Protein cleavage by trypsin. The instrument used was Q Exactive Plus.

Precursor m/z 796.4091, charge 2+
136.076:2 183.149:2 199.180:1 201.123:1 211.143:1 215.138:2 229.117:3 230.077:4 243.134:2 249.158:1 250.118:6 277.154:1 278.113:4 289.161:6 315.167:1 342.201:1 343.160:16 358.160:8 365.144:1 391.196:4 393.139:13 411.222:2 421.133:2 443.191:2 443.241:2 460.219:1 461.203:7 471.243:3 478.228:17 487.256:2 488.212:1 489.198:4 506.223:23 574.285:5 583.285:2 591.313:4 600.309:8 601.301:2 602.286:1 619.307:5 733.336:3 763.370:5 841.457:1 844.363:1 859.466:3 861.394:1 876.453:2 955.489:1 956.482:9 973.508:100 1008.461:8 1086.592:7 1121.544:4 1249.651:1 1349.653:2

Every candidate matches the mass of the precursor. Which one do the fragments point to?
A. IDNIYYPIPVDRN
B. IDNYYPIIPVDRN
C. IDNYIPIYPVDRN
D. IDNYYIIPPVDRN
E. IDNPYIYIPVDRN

C (IDNYIPIYPVDRN).

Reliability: firm, 99%
Assigned peaks: 136.076 [imm Y]; 183.149 [int(IP-28)]; 201.123 [a2]; 211.143 [int(IP)]; 229.117 [b2]; 230.077 [int(DN)]; 249.158 [int(YI-28)]; 250.118 [int(NY-28)]; 277.154 [int(YI)]; 278.113 [int(NY)]; 289.161 [y2]; 315.167 [a3]; 343.160 [b3]; 391.196 [int(NYI)]; 393.139 [int(DNY)]; 478.228 [a4]; 487.256 [y8(2+)]; 488.212 [b4-18]; 489.198 [b4-17]; 506.223 [b4]; 583.285 [y5-17]; 591.313 [a5]; 600.309 [y5]; 601.301 [b5-18]; 602.286 [b5-17]; 619.307 [b5]; 763.370 [y6]; 876.453 [y7]; 955.489 [y8-18]; 956.482 [y8-17]; 973.508 [y8]; 1086.592 [y9]; 1249.651 [y10]
Probable second peptide in the scan: IEDIIFQADEVDGK/2 at m/z 796.40, with 243.134 [b2]; 358.160 [b3]; 471.243 [b4]; 733.336 [y7]; 861.394 [y8]; 1008.461 [y9]; 1121.544 [y10]; 1349.653 [y12]